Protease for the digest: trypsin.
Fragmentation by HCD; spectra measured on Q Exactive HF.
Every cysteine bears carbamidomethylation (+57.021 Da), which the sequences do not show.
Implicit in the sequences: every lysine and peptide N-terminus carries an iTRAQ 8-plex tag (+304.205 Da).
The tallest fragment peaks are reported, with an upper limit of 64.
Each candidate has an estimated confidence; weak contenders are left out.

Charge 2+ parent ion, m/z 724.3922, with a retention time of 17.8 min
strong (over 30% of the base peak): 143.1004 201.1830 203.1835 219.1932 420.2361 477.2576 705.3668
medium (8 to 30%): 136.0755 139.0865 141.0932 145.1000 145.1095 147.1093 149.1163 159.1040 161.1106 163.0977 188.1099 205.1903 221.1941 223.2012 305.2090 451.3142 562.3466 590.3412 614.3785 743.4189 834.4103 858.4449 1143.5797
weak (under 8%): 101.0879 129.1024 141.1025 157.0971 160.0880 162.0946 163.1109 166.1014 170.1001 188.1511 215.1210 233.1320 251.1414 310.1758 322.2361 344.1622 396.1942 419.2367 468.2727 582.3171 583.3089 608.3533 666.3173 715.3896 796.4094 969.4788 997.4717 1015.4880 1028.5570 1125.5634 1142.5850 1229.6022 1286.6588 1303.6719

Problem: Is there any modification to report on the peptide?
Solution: Yes, it is modified: deamidation on N4.

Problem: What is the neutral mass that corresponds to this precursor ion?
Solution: It is 1446.770 Da, since (m/z − 1.00728) × 2 gives that value.

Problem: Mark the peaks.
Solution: 136.08: immonium Y | 305.21: intact tag | 420.24: b1 | 451.31: y1 | 477.26: b2 | 562.35: a3 | 590.34: b3 | 614.38: y2 | 705.37: b4 | 715.39: precursor-18(2+) | 743.42: y3 | 834.41: b5 | 858.44: y4 | 969.48: a6 | 997.47: b6 | 1028.56: y6

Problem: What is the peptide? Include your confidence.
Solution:
- DGIN[Deamidated]EYK | high, 99%

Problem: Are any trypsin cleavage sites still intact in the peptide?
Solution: There are none.

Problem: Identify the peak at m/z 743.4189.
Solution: The ion at m/z 743.4189 is y3, corresponding to the last 3 residues (EYK), charge 1+.

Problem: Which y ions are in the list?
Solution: y1, y2, y3, y4 and y6.